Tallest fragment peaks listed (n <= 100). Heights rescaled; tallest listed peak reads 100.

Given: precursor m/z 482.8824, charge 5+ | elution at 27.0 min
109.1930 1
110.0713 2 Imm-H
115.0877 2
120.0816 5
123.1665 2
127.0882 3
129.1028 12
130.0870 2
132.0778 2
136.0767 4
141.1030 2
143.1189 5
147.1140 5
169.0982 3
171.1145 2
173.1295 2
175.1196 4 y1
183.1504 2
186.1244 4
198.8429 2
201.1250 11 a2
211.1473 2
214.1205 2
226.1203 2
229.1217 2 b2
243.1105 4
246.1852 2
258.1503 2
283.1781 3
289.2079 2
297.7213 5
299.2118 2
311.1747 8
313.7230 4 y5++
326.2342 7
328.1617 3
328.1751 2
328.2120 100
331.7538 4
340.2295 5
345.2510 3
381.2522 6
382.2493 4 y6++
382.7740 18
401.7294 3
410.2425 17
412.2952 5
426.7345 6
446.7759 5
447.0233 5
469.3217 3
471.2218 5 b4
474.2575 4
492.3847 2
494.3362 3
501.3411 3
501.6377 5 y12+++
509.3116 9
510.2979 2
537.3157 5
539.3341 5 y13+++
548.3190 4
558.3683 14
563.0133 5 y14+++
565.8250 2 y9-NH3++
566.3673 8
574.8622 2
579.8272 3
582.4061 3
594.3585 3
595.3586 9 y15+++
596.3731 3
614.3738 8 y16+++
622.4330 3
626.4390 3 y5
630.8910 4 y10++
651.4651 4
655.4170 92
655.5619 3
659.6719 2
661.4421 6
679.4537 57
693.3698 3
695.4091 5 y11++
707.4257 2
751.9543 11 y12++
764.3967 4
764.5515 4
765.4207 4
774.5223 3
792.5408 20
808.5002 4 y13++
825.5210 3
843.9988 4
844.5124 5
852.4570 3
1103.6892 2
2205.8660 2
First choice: DLNQVGPAILEINRNHPLIKR
Confidence: highly likely
Modifications: none | Theoretical neutral mass: 2409.3605 Da | Precursor mass error: +6.3 ppm | Bond coverage: 12 of 20 | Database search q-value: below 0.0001 | Protein: Chaperone protein HtpG (htpG, A0A8S0XBU3) | Position in protein: 546-566 | Neutral mass: 2409.376 Da
Probably co-isolated: IGKLPIGIPGGVVVK (3+, m/z 482.99): 147.11 [y1], 171.11 [b2], 246.19 [y2], 299.21 [b3], 345.25 [y3], 412.30 [b4], 501.34 [y5], 558.37 [y6], 622.43 [b6], 655.42 [y7], 679.45 [b7], 792.54 [b8], 825.52 [y9]

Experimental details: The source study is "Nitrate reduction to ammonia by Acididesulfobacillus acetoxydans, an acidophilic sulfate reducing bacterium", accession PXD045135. The sample originates from Acididesulfobacillus acetoxydans. Conditions of this sample: strain: DSM 29876; material: cells; medium: anoxic basal medium with glycerol and yeast extract; time: mid-exponential phase; treatment: sulfate as electron acceptor (20 mM sulfate). Protein cleavage by trypsin. Instrument and fragmentation method: Orbitrap Exploris 480, HCD.